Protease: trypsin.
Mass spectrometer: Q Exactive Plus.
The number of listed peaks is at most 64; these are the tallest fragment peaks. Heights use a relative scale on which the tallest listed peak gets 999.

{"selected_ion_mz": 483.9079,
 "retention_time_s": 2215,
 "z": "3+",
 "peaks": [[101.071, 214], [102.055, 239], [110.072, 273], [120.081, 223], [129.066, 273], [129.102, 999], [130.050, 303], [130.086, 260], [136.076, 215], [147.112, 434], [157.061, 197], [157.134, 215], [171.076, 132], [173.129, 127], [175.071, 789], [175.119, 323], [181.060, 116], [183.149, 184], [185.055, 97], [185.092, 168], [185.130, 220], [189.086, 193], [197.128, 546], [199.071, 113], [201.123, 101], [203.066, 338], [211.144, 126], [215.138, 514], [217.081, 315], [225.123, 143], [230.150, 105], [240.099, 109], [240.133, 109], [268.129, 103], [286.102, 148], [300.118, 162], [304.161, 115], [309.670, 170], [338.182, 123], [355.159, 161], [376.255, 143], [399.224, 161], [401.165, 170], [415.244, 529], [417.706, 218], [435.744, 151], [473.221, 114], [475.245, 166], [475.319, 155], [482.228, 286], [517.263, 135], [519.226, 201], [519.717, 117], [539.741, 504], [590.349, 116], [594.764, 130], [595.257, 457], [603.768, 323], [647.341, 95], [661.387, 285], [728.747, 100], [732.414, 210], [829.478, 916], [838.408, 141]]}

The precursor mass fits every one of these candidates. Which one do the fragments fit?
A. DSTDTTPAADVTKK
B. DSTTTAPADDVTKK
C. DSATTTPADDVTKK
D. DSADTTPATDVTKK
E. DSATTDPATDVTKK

DSTDTTPAADVTKK, option A. How many b and y ions match? 9 for A, 5 for B, 5 for C, 5 for D and 5 for E.

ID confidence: confident, 99%
Annotated peaks:
129.102 → y1-H2O
829.478 → y8
175.071 → a2
415.244 → y8(2+)
147.112 → y1
203.066 → b2
661.387 → y6
130.086 → y1-NH3
732.414 → y7
355.159 → internal PAAD
475.319 → y4
286.102 → b3-H2O
376.255 → y3
590.349 → y5
240.133 → internal PAA
185.055 → b2-H2O